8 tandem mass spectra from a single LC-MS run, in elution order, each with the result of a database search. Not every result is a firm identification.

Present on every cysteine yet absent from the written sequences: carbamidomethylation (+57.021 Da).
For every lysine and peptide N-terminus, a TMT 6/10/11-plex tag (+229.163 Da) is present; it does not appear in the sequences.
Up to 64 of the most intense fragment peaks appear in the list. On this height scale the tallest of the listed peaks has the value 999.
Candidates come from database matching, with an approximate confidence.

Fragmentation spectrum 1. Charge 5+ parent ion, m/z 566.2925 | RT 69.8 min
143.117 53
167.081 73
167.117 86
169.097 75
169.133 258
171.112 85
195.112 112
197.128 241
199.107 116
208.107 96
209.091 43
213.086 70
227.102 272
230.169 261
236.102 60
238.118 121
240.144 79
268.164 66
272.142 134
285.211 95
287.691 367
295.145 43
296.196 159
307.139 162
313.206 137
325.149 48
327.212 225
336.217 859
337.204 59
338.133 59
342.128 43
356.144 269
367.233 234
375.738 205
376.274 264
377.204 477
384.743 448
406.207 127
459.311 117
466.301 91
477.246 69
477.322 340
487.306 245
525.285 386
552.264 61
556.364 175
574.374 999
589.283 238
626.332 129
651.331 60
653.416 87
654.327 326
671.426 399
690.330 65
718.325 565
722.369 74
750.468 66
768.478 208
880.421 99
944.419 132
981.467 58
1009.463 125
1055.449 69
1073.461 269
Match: M(ox)PDEPEEPVVAVSS(ph)PAVPPPTK, medium, 70%; or M(ox)PDEPEEPVVAVS(ph)SPAVPPPTK, very low, 20%
The site of the modification is ambiguous.
Peaks accounted for (first sequence):
143.117 53 internal-VA-28
167.081 73 n/a
167.117 86 internal-PP-28
169.097 75 internal-PA
169.133 258 internal-PV-28
171.112 85 internal-VA
195.112 112 internal-PP
197.128 241 internal-PV
199.107 116 internal-PT
208.107 96 n/a
209.091 43 internal-EP-18
213.086 70 internal-PD
227.102 272 internal-EP
230.169 261 intact tag
236.102 60 n/a
238.118 121 n/a
240.144 79 n/a
268.164 66 internal-PAV
272.142 134 n/a
285.211 95 n/a
287.691 367 y3^2
295.145 43 n/a
296.196 159 internal-PVV
307.139 162 n/a
313.206 137 n/a
325.149 48 n/a
327.212 225 y4-18^2
336.217 859 y4^2
337.204 59 n/a
338.133 59 internal-EPE-18
342.128 43 internal-PDE
356.144 269 internal-EPE
367.233 234 internal-PVVA
375.738 205 y5-18^2
376.274 264 y1
377.204 477 b1
384.743 448 y5^2
406.207 127 n/a
459.311 117 y2-18
466.301 91 internal-PVVAV
477.246 69 n/a
477.322 340 y2
487.306 245 n/a
525.285 386 b3-64
552.264 61 internal-PEEPV
556.364 175 y3-18
574.374 999 y3
589.283 238 b3
626.332 129 n/a
651.331 60 internal-PEEPVV
653.416 87 y4-18
654.327 326 b4-64
671.426 399 y4
690.330 65 a4
718.325 565 b4
722.369 74 n/a
750.468 66 y5-18
768.478 208 y5
880.421 99 b6-64
944.419 132 b6
981.467 58 n/a
1009.463 125 b7-64
1055.449 69 b7-18
1073.461 269 b7

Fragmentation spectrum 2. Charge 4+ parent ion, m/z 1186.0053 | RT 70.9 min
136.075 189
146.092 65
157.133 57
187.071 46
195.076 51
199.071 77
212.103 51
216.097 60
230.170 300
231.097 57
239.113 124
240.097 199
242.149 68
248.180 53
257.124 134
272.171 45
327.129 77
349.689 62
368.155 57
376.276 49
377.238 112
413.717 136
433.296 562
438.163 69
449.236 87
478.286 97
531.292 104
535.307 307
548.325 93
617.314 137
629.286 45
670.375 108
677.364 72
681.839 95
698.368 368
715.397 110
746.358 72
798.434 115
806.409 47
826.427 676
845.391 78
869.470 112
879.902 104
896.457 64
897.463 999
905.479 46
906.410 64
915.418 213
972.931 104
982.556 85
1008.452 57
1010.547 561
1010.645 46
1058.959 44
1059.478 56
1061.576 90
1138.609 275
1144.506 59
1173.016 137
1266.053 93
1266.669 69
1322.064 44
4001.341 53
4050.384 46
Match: FTGYQAIQQQSSSETEGEGGNTADAS(ph)S(ph)EEEGDRVEEDGK, very low, 20%; or FTGYQAIQQQS(ph)SSETEGEGGNTADASS(ph)EEEGDRVEEDGK, very low, 15%; or FTGYQAIQQQSS(ph)SETEGEGGNTADASS(ph)EEEGDRVEEDGK, very low, 15%; or FTGYQAIQQQSSS(ph)ETEGEGGNTADASS(ph)EEEGDRVEEDGK, very low, 15%
The site of the modification is ambiguous.
Peaks accounted for (first sequence):
136.075 189 immonium Y
146.092 65 n/a
157.133 57 n/a
187.071 46 internal-EG
195.076 51 n/a
199.071 77 n/a
212.103 51 n/a
216.097 60 internal-QS
230.170 300 intact tag
231.097 57 internal-ET
239.113 124 n/a
240.097 199 n/a
242.149 68 internal-IQ
248.180 53 n/a
257.124 134 internal-QQ
272.171 45 n/a
327.129 77 n/a
349.689 62 n/a
368.155 57 n/a
376.276 49 y1
377.238 112 b1
413.717 136 n/a
433.296 562 y2
438.163 69 n/a
449.236 87 n/a
478.286 97 b2
531.292 104 y7^2
535.307 307 b3
548.325 93 y3
617.314 137 y9^2
629.286 45 n/a
670.375 108 a4
677.364 72 y4
681.839 95 y10^2
698.368 368 b4
715.397 110 n/a
746.358 72 y11^2
798.434 115 a5
806.409 47 y5
826.427 676 b5
845.391 78 y13-98^2
869.470 112 a6
879.902 104 n/a
896.457 64 n/a
897.463 999 b6
905.479 46 y6
906.410 64 n/a
915.418 213 n/a
972.931 104 n/a
982.556 85 a7
1008.452 57 n/a
1010.547 561 b7
1010.645 46 n/a
1058.959 44 n/a
1059.478 56 n/a
1061.576 90 y7
1138.609 275 b8
1144.506 59 n/a
1173.016 137 n/a
1266.053 93 n/a
1266.669 69 b9
1322.064 44 n/a
4001.341 53 n/a
4050.384 46 n/a

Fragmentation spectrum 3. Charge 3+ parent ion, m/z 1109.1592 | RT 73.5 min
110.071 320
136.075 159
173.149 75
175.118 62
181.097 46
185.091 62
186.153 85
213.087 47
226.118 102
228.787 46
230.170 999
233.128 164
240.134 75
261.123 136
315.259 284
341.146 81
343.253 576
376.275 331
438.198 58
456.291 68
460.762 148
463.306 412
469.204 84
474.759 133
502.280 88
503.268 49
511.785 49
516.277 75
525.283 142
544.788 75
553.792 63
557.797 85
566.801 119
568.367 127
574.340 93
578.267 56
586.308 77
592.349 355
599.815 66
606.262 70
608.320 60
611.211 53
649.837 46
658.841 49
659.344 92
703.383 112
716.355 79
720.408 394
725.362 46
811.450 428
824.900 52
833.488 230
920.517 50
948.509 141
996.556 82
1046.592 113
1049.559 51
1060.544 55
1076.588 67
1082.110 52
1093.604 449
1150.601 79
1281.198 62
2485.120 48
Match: LPQQDHTTTT(ph)DS(ph)EMEEPYLQESK, very low, 35%; or LPQQDHTTT(ph)TDS(ph)EMEEPYLQESK, very low, 30%; or LPQQDHTT(ph)TTDS(ph)EMEEPYLQESK, very low, 30%
The site of the modification is ambiguous.
Peaks accounted for (first sequence):
110.071 320 immonium H
136.075 159 immonium Y
173.149 75 n/a
175.118 62 n/a
181.097 46 n/a
185.091 62 n/a
186.153 85 n/a
213.087 47 n/a
226.118 102 internal-PQ
228.787 46 n/a
230.170 999 intact tag
233.128 164 internal-PY-28
240.134 75 n/a
261.123 136 internal-PY
315.259 284 a1
341.146 81 n/a
343.253 576 b1
376.275 331 y1
438.198 58 n/a
456.291 68 n/a
460.762 148 n/a
463.306 412 y2
469.204 84 internal-PQQD
474.759 133 b6^2
502.280 88 n/a
503.268 49 n/a
511.785 49 n/a
516.277 75 b7-18^2
525.283 142 b7^2
544.788 75 n/a
553.792 63 n/a
557.797 85 n/a
566.801 119 b8-18^2
568.367 127 b3
574.340 93 y3-18
578.267 56 n/a
586.308 77 n/a
592.349 355 y3
599.815 66 n/a
606.262 70 internal-PQQDH
608.320 60 n/a
611.211 53 n/a
649.837 46 n/a
658.841 49 n/a
659.344 92 n/a
703.383 112 y4-17
716.355 79 n/a
720.408 394 y4
725.362 46 b11-98^2
811.450 428 b5
824.900 52 n/a
833.488 230 y5
920.517 50 a6
948.509 141 b6
996.556 82 y6
1046.592 113 n/a
1049.559 51 b7
1060.544 55 n/a
1076.588 67 y7-17
1082.110 52 n/a
1093.604 449 y7
1150.601 79 b8
1281.198 62 n/a
2485.120 48 n/a

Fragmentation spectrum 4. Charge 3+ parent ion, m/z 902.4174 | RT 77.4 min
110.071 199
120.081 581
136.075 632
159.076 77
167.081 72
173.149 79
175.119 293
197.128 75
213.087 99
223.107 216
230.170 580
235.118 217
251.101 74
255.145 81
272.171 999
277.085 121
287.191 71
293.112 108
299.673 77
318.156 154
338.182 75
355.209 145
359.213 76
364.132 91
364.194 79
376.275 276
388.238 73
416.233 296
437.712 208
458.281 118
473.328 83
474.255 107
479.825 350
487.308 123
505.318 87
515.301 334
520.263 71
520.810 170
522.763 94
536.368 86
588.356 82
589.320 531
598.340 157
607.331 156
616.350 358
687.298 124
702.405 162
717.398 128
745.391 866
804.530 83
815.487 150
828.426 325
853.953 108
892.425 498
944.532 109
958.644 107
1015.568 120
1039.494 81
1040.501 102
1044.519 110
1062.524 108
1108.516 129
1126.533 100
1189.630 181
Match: GEVTEM(ox)FSYESSAEILPHT(ph)PR, high, 99%
Peaks accounted for:
110.071 199 immonium H
120.081 581 immonium F
136.075 632 immonium Y
159.076 77 internal-SA
167.081 72 n/a
173.149 79 n/a
175.119 293 y1
197.128 75 n/a
213.087 99 n/a
223.107 216 internal-SY-28
230.170 580 intact tag
235.118 217 internal-PH
251.101 74 internal-SY
255.145 81 y2-17
272.171 999 y2
277.085 121 internal-EM(ox)
287.191 71 b1
293.112 108 internal-YE
299.673 77 n/a
318.156 154 n/a
338.182 75 n/a
355.209 145 y3-98
359.213 76 n/a
364.132 91 n/a
364.194 79 n/a
376.275 276 n/a
388.238 73 a2
416.233 296 b2
437.712 208 n/a
458.281 118 n/a
473.328 83 n/a
474.255 107 n/a
479.825 350 n/a
487.308 123 a3
505.318 87 n/a
515.301 334 b3
520.263 71 n/a
520.810 170 n/a
522.763 94 n/a
536.368 86 n/a
588.356 82 a4
589.320 531 y5-98
598.340 157 b4-18
607.331 156 n/a
616.350 358 b4
687.298 124 y5
702.405 162 y6-98
717.398 128 a5
745.391 866 b5
804.530 83 n/a
815.487 150 y7-98
828.426 325 b6-64
853.953 108 n/a
892.425 498 b6
944.532 109 y8-98
958.644 107 n/a
1015.568 120 y9-98
1039.494 81 b7
1040.501 102 b7 isotope
1044.519 110 n/a
1062.524 108 b8-64
1108.516 129 b8-18
1126.533 100 b8
1189.630 181 y11-98

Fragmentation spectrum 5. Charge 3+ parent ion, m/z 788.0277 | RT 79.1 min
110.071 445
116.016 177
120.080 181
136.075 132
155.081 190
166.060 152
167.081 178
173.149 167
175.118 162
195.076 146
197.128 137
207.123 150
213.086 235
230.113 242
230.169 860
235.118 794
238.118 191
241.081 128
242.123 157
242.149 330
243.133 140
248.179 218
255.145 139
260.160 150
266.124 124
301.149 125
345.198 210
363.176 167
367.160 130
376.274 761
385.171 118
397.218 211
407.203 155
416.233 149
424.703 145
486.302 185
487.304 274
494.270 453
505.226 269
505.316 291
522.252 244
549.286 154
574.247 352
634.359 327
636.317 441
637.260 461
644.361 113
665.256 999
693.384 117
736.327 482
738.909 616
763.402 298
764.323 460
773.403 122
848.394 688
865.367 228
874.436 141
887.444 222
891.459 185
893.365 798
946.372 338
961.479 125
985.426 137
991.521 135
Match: DCCVEPGTELS(ph)PTLPHQL, low, 50%; or DCCVEPGT(ph)ELSPTLPHQL, very low, 20%; or DCCVEPGTELSPT(ph)LPHQL, very low, 20%
The site of the modification is ambiguous.
Peaks accounted for (first sequence):
110.071 445 immonium H
116.016 177 n/a
120.080 181 n/a
136.075 132 n/a
155.081 190 n/a
166.060 152 n/a
167.081 178 n/a
173.149 167 n/a
175.118 162 n/a
195.076 146 n/a
197.128 137 n/a
207.123 150 n/a
213.086 235 n/a
230.113 242 n/a
230.169 860 intact tag
235.118 794 n/a
238.118 191 n/a
241.081 128 n/a
242.123 157 n/a
242.149 330 y2-18
243.133 140 y2-17
248.179 218 n/a
255.145 139 n/a
260.160 150 y2
266.124 124 n/a
301.149 125 n/a
345.198 210 b1
363.176 167 internal-PHQ
367.160 130 n/a
376.274 761 n/a
385.171 118 internal-EPGT
397.218 211 y3
407.203 155 n/a
416.233 149 n/a
424.703 145 n/a
486.302 185 n/a
487.304 274 n/a
494.270 453 y4
505.226 269 b2
505.316 291 n/a
522.252 244 n/a
549.286 154 n/a
574.247 352 n/a
634.359 327 n/a
636.317 441 n/a
637.260 461 a3
644.361 113 n/a
665.256 999 b3
693.384 117 n/a
736.327 482 a4
738.909 616 n/a
763.402 298 n/a
764.323 460 b4
773.403 122 n/a
848.394 688 n/a
865.367 228 a5
874.436 141 n/a
887.444 222 n/a
891.459 185 n/a
893.365 798 b5
946.372 338 n/a
961.479 125 n/a
985.426 137 n/a
991.521 135 n/a

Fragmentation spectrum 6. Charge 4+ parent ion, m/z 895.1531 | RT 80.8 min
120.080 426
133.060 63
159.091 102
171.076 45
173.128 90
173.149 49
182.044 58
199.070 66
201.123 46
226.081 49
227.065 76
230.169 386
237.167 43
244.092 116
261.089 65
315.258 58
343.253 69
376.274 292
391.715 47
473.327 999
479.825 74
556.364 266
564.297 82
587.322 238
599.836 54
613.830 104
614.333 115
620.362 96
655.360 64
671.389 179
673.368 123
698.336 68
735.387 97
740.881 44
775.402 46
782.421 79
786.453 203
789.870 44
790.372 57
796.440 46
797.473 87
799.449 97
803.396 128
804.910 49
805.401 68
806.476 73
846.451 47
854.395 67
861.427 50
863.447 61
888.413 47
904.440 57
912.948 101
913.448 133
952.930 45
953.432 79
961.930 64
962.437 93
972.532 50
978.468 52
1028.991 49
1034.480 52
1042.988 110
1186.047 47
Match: LEDSEVRS(ph)VAS(ph)NQSEMEFSSLQDM(ox)PK, fairly high, 85%; or LEDSEVRS(ph)VASNQS(ph)EMEFSSLQDM(ox)PK, very low, 5%
The site of the modification is ambiguous.
Peaks accounted for (first sequence):
120.080 426 immonium F
133.060 63 n/a
159.091 102 n/a
171.076 45 n/a
173.128 90 internal-SL-28
173.149 49 n/a
182.044 58 n/a
199.070 66 n/a
201.123 46 internal-SL
226.081 49 n/a
227.065 76 n/a
230.169 386 intact tag
237.167 43 y2^2
244.092 116 internal-QD
261.089 65 internal-EM
315.258 58 a1
343.253 69 b1
376.274 292 y1
391.715 47 n/a
473.327 999 y2
479.825 74 n/a
556.364 266 y3-64
564.297 82 b8-98^2
587.322 238 b3
599.836 54 n/a
613.830 104 b9-98^2
614.333 115 b9-98^2 isotope
620.362 96 y3
655.360 64 n/a
671.389 179 y4-64
673.368 123 n/a
698.336 68 b10^2
735.387 97 y4
740.881 44 n/a
775.402 46 a5
782.421 79 n/a
786.453 203 n/a
789.870 44 b12-98^2
790.372 57 b12-98^2 isotope
796.440 46 n/a
797.473 87 n/a
799.449 97 y5-64
803.396 128 b5
804.910 49 n/a
805.401 68 n/a
806.476 73 n/a
846.451 47 n/a
854.395 67 n/a
861.427 50 n/a
863.447 61 y5
888.413 47 n/a
904.440 57 n/a
912.948 101 n/a
913.448 133 n/a
952.930 45 n/a
953.432 79 n/a
961.930 64 b15-98^2
962.437 93 b15-98^2 isotope
972.532 50 n/a
978.468 52 n/a
1028.991 49 n/a
1034.480 52 n/a
1042.988 110 n/a
1186.047 47 n/a

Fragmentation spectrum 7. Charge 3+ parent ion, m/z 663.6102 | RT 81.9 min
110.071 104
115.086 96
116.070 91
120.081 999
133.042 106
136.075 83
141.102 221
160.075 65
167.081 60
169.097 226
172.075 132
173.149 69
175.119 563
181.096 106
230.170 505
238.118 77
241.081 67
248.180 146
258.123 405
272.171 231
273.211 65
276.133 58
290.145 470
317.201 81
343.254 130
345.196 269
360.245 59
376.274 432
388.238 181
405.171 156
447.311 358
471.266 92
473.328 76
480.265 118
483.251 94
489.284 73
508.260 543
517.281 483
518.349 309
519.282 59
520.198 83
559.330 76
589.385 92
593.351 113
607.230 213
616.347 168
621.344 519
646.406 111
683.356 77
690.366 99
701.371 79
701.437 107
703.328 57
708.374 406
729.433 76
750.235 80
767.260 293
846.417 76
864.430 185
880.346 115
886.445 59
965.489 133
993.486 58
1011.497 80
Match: DYLSSS(ph)FLCSDDDR, low, 60%; or DYLSS(ph)SFLCSDDDR, low, 40%
The site of the modification is ambiguous.
Peaks accounted for (first sequence):
110.071 104 n/a
115.086 96 n/a
116.070 91 n/a
120.081 999 immonium F
133.042 106 immonium C(cam)
136.075 83 immonium Y
141.102 221 n/a
160.075 65 n/a
167.081 60 n/a
169.097 226 n/a
172.075 132 n/a
173.149 69 n/a
175.119 563 y1
181.096 106 n/a
230.170 505 intact tag
238.118 77 n/a
241.081 67 n/a
248.180 146 n/a
258.123 405 n/a
272.171 231 n/a
273.211 65 n/a
276.133 58 n/a
290.145 470 y2
317.201 81 a1
343.254 130 n/a
345.196 269 b1
360.245 59 n/a
376.274 432 n/a
388.238 181 n/a
405.171 156 y3
447.311 358 n/a
471.266 92 n/a
473.328 76 n/a
480.265 118 a2
483.251 94 n/a
489.284 73 n/a
508.260 543 b2
517.281 483 n/a
518.349 309 n/a
519.282 59 n/a
520.198 83 y4
559.330 76 n/a
589.385 92 n/a
593.351 113 a3
607.230 213 y5
616.347 168 n/a
621.344 519 b3
646.406 111 n/a
683.356 77 n/a
690.366 99 b4-18
701.371 79 n/a
701.437 107 n/a
703.328 57 n/a
708.374 406 b4
729.433 76 n/a
750.235 80 y6-17
767.260 293 y6
846.417 76 n/a
864.430 185 b6-98
880.346 115 y7
886.445 59 n/a
965.489 133 n/a
993.486 58 n/a
1011.497 80 b7-98

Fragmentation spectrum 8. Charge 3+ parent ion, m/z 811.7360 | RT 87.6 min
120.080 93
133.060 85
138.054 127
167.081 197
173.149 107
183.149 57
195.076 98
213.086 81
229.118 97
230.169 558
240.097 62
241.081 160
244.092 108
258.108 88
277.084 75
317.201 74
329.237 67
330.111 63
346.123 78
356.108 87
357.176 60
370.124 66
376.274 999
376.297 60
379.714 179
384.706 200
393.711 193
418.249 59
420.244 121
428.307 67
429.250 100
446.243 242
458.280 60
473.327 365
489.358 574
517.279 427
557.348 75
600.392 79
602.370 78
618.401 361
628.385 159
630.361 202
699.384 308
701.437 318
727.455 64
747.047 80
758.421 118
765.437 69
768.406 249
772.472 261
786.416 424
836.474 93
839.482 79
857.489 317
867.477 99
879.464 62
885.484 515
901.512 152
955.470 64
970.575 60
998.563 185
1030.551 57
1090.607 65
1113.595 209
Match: SEALS(ph)SVLDQEEAM(ox)EIK, medium, 65%; or SEALSS(ph)VLDQEEAM(ox)EIK, very low, 30%
The site of the modification is ambiguous.
Peaks accounted for (first sequence):
120.080 93 n/a
133.060 85 n/a
138.054 127 n/a
167.081 197 n/a
173.149 107 n/a
183.149 57 n/a
195.076 98 n/a
213.086 81 n/a
229.118 97 internal-LD
230.169 558 intact tag
240.097 62 internal-QE-18
241.081 160 n/a
244.092 108 internal-DQ
258.108 88 internal-QE
277.084 75 internal-M(ox)E
317.201 74 b1
329.237 67 n/a
330.111 63 n/a
346.123 78 n/a
356.108 87 n/a
357.176 60 internal-LDQ
370.124 66 n/a
376.274 999 y1
376.297 60 n/a
379.714 179 n/a
384.706 200 n/a
393.711 193 n/a
418.249 59 a2
420.244 121 n/a
428.307 67 n/a
429.250 100 n/a
446.243 242 b2
458.280 60 n/a
473.327 365 n/a
489.358 574 y2
517.279 427 b3
557.348 75 n/a
600.392 79 y3-18
602.370 78 a4
618.401 361 y3
628.385 159 n/a
630.361 202 b4
699.384 308 b5-98
701.437 318 y4-64
727.455 64 n/a
747.047 80 n/a
758.421 118 n/a
765.437 69 y4
768.406 249 n/a
772.472 261 y5-64
786.416 424 b6-98
836.474 93 y5
839.482 79 n/a
857.489 317 n/a
867.477 99 n/a
879.464 62 n/a
885.484 515 b7-98
901.512 152 y6-64
955.470 64 n/a
970.575 60 n/a
998.563 185 b8-98
1030.551 57 y7-64
1090.607 65 n/a
1113.595 209 b9-98

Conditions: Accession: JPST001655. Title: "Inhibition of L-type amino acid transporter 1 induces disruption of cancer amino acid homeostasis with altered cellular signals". Taxonomy: Homo sapiens. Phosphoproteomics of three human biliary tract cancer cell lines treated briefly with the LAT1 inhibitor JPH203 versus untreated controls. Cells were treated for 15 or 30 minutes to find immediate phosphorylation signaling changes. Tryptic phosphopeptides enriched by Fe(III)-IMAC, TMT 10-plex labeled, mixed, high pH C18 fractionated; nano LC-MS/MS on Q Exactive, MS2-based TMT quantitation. Proteins were cut into peptides with trypsin. MS used: Q Exactive.